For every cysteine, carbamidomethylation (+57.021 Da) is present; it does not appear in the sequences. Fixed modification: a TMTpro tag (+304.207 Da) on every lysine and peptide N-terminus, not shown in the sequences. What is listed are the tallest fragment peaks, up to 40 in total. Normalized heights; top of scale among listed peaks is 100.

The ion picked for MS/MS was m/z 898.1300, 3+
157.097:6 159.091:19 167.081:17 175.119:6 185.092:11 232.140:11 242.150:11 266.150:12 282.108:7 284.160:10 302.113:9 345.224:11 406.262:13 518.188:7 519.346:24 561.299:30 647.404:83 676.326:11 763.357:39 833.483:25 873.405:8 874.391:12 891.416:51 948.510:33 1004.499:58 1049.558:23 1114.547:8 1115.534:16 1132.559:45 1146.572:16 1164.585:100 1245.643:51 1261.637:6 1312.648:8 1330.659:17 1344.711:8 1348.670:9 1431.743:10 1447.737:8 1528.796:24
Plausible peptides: {"TLQWDTDPSVLQLQSDSELGR": "secure, 99%"}
Molecular formula: C110[13C]7H187N29[15N]2O41 | Precursor error: +0.2 ppm | Share of listed intensity explained: 98% | Cleavages seen: 19 of 20 | Species: Rattus norvegicus | Neutral mass: 2691.368 Da
Peaks accounted for:
mz,ion
157.097,internal PS-CO
159.091,immonium W
167.081,internal PS-H2O
175.119,y1+
185.092,internal PS
232.140,y2+
242.150,internal LQ
266.150,internal PSV-H2O
284.160,internal PSV
302.113,internal WD
345.224,y3+
406.262,b1+
518.188,internal WDTD
519.346,b2+
561.299,y5+
647.404,b3+
676.326,y6+
763.357,y7+
833.483,b4+
873.405,y8-H2O+
874.391,y8-NH3+
891.416,y8+
948.510,b5+
1004.499,y9+
1049.558,b6+
1114.547,y10-H2O+
1115.534,y10-NH3+
1132.559,y10+
1146.572,b7-H2O+
1164.585,b7+
1245.643,y11+
1261.637,b8+
1330.659,b9-H2O+
1344.711,y12+
1348.670,b9+
1431.743,y13+
1447.737,b10+
1528.796,y14+

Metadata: Biological source: Rattus norvegicus. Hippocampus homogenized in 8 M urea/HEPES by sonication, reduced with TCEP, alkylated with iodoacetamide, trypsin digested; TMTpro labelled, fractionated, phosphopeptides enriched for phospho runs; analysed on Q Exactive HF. Sample conditions: material: hippocampus; time: aged (70 weeks old at start); tmt mix: ethanol gavage and water gavage rats; fraction: 20. Proteins were subjected to digestion with trypsin. Source instrument: Q Exactive HF.